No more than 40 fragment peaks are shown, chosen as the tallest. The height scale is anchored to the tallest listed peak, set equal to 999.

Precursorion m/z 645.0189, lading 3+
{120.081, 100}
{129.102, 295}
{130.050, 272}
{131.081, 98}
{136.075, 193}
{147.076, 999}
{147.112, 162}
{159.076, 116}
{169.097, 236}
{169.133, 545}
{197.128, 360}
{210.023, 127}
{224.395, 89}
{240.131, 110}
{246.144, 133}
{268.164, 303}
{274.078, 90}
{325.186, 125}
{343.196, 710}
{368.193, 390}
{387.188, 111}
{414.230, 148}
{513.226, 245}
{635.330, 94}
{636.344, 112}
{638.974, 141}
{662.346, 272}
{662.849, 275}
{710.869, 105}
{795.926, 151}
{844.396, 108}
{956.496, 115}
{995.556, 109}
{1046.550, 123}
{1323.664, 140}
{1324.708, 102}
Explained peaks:
147.08 y1
246.14 y2
343.20 y3
414.23 y4
387.19 b3
956.50 b8
1323.66 b12
662.35 b12 2+
710.87 b13 2+
795.93 b15 2+
130.05 y1-NH3
325.19 y3-H2O
169.10 internal-PA
169.13 internal-VP-CO
197.13 internal-VP
240.13 internal-PAA
268.16 internal-VPA
368.19 internal-PAAQ
662.85 b12 2+ isotope
Candidate: EEKKDVQVPAAQPVAPVQ - 0.90
Mods: none | Chemical formula: C85H141N23O28 | Calculated monoisotopic mass: 1932.0316 Da | Bonds covered: 8 of 17 | Protein match: Small ribosomal subunit protein uS3 (rps-3, P48152) | Protein's organism: Caenorhabditis elegans | Precursor neutral mass: 1932.035 Da

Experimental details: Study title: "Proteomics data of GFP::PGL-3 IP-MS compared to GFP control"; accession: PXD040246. The sample originates from Caenorhabditis elegans. The sample: material: embryos; treatment: heat stress (26 °C); extract: GFP-Trap immunoprecipitation. Digestion was done with trypsin. Spectra from Orbitrap Exploris 480, fragmentation method HCD.